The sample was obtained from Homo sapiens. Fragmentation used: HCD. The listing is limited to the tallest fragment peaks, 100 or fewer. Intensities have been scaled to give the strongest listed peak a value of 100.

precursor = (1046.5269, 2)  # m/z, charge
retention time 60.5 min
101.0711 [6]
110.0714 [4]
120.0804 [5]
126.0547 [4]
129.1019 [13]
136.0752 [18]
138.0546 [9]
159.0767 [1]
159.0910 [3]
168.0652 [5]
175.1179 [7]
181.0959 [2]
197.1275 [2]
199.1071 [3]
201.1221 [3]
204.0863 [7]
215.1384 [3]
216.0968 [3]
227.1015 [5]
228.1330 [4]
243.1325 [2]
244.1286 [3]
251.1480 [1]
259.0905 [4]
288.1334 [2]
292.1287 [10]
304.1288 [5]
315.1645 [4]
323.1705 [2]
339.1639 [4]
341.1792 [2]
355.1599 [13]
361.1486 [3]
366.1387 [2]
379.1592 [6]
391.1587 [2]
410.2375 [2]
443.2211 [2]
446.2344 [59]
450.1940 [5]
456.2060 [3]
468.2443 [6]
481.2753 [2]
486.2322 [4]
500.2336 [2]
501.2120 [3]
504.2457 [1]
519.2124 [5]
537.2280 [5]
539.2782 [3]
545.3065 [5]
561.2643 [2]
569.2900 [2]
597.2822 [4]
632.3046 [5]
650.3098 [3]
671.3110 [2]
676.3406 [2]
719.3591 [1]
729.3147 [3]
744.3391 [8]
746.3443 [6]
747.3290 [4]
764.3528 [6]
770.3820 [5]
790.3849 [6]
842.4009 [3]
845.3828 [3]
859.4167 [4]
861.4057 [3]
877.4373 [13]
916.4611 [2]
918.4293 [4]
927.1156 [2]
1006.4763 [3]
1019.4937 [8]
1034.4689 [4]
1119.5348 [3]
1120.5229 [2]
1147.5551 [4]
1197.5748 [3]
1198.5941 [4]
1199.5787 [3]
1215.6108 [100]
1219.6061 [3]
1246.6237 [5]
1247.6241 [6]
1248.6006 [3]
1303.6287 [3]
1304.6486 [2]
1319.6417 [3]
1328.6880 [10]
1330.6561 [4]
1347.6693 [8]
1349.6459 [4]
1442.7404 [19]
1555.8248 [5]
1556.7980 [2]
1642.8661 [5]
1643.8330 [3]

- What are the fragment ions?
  {"y1": 175.1179, "y4": 446.2344, "y5": 545.3065, "y6": 676.3406, "y7": 790.3849, "y8": 918.4293, "y9": 1019.4937, "y11": 1215.6108, "y12": 1328.6880, "y13": 1442.7404, "y14": 1555.8248, "y15": 1642.8661, "b2": 159.0767, "b4": 450.1940, "b5": 537.2280, "b6": 650.3098, "b7": 764.3528, "b8": 877.4373, "y11-NH3": 1198.5941, "b3-H2O": 304.1288, "b5-H2O": 519.2124, "b6-H2O": 632.3046, "b7-H2O": 746.3443, "b7-NH3": 747.3290, "b8-H2O": 859.4167, "PV internal": 197.1275, "SI internal": 201.1221, "QS internal": 216.0968, "IN internal": 228.1330, "YQ internal": 292.1287, "SIN internal": 315.1645, "SYQ-H2O internal": 361.1486, "SYQ internal": 379.1592, "QSIN internal": 443.2211, "PVTQNM internal": 671.3110, "immonium Q": 101.0711, "immonium Y": 136.0752}

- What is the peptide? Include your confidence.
  1) ASYQSINIPVTQNMVPSSR: 0.99

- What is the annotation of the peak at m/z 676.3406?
  m/z 676.3406 is identified as y6, representing the last 6 residues (MVPSSR), charge 1+.

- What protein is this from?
  Complement C5 (C5, P01031), residues 521 to 539.

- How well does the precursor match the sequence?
  That is an error of -1.3 ppm, since the calculated m/z is 1046.5282.

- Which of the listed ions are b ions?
  b2, b4, b5, b6, b7 and b8.